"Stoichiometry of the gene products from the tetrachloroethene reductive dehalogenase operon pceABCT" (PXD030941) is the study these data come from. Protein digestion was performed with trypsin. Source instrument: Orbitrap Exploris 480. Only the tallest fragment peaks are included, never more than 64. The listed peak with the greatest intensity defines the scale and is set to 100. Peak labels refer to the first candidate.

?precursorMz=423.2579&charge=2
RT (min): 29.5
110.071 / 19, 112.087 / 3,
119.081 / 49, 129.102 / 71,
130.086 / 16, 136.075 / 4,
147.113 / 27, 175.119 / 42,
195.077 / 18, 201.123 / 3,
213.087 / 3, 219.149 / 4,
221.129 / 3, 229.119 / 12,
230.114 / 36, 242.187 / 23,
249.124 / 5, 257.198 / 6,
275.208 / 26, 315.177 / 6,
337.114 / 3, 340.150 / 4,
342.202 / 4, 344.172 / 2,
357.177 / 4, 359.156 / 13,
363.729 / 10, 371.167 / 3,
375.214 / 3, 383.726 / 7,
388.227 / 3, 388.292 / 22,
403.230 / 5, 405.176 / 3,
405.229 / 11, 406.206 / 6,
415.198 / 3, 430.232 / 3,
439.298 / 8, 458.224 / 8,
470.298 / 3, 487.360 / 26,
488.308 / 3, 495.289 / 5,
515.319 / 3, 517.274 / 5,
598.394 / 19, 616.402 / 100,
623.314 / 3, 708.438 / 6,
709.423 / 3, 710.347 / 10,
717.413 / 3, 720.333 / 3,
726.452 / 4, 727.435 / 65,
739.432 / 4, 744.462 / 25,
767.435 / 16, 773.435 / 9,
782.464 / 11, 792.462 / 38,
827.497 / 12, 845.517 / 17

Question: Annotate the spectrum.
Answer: 147.113 y1, 275.208 y2, 388.292 y3, 487.360 y4, 616.402 y5, 744.462 y6, 230.114 b2, 359.156 b3, 458.224 b4, 129.102 y1-H2O, 130.086 y1-NH3, 257.198 y2-H2O, 598.394 y5-H2O, 726.452 y6-H2O, 727.435 y6-NH3, 363.729 y6-H2O++, 213.087 b2-NH3, 430.232 a4, 201.123 internal EV-CO, 229.119 internal EV, 242.187 internal LK, 342.202 internal EVL, 357.177 internal QEV, 470.298 internal EVLK

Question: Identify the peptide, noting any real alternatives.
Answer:
#1 TQEVLKK | confident

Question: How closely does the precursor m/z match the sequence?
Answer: By calculation the m/z is 423.2582, which means an error of -0.7 ppm.

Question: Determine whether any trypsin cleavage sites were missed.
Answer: The count is 1, after K6.